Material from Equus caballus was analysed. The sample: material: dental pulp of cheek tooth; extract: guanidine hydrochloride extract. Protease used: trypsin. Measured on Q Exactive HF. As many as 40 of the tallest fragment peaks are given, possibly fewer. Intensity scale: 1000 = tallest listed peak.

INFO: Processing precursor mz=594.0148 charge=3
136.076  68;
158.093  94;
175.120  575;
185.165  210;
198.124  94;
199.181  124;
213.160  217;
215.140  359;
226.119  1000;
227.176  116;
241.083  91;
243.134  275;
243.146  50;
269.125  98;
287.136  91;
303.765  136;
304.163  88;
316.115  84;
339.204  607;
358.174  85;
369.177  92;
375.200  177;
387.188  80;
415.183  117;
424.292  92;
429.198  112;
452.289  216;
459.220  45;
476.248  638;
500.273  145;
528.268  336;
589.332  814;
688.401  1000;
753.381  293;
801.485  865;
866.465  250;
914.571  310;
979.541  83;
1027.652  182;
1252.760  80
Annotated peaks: [(226.119, "internal PQ"), (688.401, "y6"), (801.485, "y7"), (589.332, "y5"), (476.248, "y4"), (339.204, "internal PQL"), (175.120, "y1"), (215.140, "a2"), (528.268, "b5"), (914.571, "y8"), (753.381, "b7"), (243.134, "b2"), (866.465, "b8"), (213.160, "internal IV"), (452.289, "internal PQLL"), (185.165, "internal IV-CO"), (1027.652, "y9"), (375.200, "y3"), (500.273, "a5"), (199.181, "internal LL-CO"), (415.183, "internal EEGV"), (227.176, "internal LL"), (429.198, "b4"), (158.093, "y1-NH3"), (198.124, "internal PQ-CO"), (287.136, "y2-NH3"), (304.163, "y2"), (358.174, "y3-NH3"), (316.115, "internal EEG"), (979.541, "b9"), (1252.760, "y11"), (459.220, "y4-NH3")]
Suggested sequence: IEEGVPQLLIVLTAER (confidence 0.99)
Modifications: none | Formula: C80H138N20O25 | Monoisotopic mass: 1779.0142 Da | Error: +4.7 ppm | Bonds covered: 12 of 15 | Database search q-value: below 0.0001 | From protein: Collagen alpha-3(VI) chain (COL6A3, A0A5F5PTP6) | Taxon: Equus caballus | Precursor neutral mass: 1779.023 Da | Order not fixed by the main ion series: I1-E2, E3-G4, P6-Q7